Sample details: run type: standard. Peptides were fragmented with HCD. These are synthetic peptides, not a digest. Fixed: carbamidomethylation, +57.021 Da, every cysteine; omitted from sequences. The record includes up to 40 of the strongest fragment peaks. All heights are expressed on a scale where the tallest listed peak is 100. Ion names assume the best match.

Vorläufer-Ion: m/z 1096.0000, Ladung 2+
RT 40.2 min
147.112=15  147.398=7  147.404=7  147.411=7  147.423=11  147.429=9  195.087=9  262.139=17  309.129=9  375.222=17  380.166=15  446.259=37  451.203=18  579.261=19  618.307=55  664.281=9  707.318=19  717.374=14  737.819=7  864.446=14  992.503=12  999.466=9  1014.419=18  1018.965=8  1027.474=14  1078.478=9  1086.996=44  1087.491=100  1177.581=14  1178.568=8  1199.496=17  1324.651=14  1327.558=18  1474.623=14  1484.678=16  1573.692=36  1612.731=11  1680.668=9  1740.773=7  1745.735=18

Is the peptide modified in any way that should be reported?
No.

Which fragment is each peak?
y_1 +K 147.112; y_2 +D 262.139; y_3 +L 375.222; y_4 +A 446.259; y_6 +GD 618.307; y_7 +V 717.374; y_8 +F 864.446; y_9 +Q 992.503; y_11 +GQ 1177.581; y_12 +F 1324.651; y_13 +C 1484.678; y_14 +Q 1612.731; y_19++ 1027.474; b_2 +HG 195.087; b_3 +N 309.129; b_4 +A 380.166; b_5 +A 451.203; b_6 +Q 579.261; b_7 +Q 707.318; b_9 +CF 1014.419; b_11 +GQ 1199.496; b_12 +Q 1327.558; b_12++ 664.281; b_13 +F 1474.623; b_13++ 737.819; b_14 +V 1573.692; b_16 +GD 1745.735; y_19-NH3++ 1018.965; p-H2O++ 1086.996; p-NH3++ 1087.491

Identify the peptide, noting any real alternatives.
HGNAAQQCFGQQFVGDALDK, 99%

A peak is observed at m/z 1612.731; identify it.
m/z 1612.731: y_14, the last 14 residues (QCFGQQFVGDALDK), charge 1+.

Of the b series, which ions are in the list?
b2, b3, b4, b5, b6, b7, b9, b11, b12, b13, b14 and b16.

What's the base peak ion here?
The ion observed at m/z 1087.491 is p-NH3++. It represents the whole peptide after loss of ammonia.